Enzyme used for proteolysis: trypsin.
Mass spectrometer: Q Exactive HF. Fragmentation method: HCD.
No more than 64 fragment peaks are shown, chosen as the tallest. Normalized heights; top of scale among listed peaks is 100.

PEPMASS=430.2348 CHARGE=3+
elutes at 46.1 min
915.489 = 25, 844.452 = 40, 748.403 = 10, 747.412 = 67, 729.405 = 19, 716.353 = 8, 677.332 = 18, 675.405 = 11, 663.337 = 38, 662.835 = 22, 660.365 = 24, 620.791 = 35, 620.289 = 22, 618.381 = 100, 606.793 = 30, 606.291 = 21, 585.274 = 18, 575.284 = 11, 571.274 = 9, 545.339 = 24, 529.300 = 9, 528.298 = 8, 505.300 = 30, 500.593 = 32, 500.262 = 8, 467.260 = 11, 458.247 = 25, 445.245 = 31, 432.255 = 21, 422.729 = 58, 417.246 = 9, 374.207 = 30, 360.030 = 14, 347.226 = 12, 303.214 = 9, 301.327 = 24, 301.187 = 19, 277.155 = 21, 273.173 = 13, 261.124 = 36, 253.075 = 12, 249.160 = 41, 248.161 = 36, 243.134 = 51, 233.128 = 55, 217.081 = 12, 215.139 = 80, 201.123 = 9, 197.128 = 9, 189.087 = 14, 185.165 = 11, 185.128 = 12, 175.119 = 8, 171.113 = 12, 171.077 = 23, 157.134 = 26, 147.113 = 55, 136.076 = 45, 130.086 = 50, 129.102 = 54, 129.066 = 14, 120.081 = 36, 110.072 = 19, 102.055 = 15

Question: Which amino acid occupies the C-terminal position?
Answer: Residue: lysine (K).

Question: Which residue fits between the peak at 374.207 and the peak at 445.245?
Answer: The spacing of 71.038 matches alanine (A), whose residue mass is 71.037.

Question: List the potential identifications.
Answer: PYIAPSDLERK (99%)

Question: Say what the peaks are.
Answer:
147.11	y1
303.21	y2
432.26	y3
545.34	y4
273.17	y4(2+)
660.37	y5
844.45	y7
422.73	y7(2+)
915.49	y8
458.25	y8(2+)
261.12	b2
374.21	b3
445.25	b4
129.10	y1-18
130.09	y1-17
233.13	a2
102.06	E immonium
136.08	Y immonium

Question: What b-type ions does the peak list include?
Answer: b2, b3 and b4.